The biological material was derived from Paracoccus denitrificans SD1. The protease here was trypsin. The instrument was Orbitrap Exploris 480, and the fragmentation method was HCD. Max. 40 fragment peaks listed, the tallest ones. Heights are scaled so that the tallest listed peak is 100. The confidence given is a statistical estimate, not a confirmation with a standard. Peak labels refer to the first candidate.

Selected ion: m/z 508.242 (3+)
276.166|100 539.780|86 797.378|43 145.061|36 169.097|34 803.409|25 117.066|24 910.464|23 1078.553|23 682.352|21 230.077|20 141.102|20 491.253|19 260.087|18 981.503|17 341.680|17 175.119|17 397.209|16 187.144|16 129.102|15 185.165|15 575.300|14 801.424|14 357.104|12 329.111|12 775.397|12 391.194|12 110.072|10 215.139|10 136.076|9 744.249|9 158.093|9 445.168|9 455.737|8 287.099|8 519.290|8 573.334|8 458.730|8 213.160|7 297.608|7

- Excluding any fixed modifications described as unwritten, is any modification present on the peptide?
  No, none.

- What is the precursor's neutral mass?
  1521.704 Da; that is (m/z − 1.00728) times 3.

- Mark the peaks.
  y1 +R 175.119 | y2 +T 276.166 | y3 +D 391.194 | y4 +K 519.290 | y5 +Y 682.352 | y5++ 341.680 | y6 +D 797.378 | y7 +I 910.464 | y7++ 455.737 | y8 +A 981.503 | y8++ 491.253 | y9 +P 1078.553 | y9++ 539.780 | y10++ +A 575.300 | b2 +SG 145.061 | b3 +D 260.087 | b5 +NA 445.168 | y1-NH3 158.093 | b4-NH3 357.104 | a2 117.066 | int AP-CO 141.102 | int AP 169.097 | int DN 230.077 | int GDN 287.099 | int PAID 397.209 | Imm-Y 136.076

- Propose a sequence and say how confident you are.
  SGDNAPAIDYKDTR
Probability: 0.99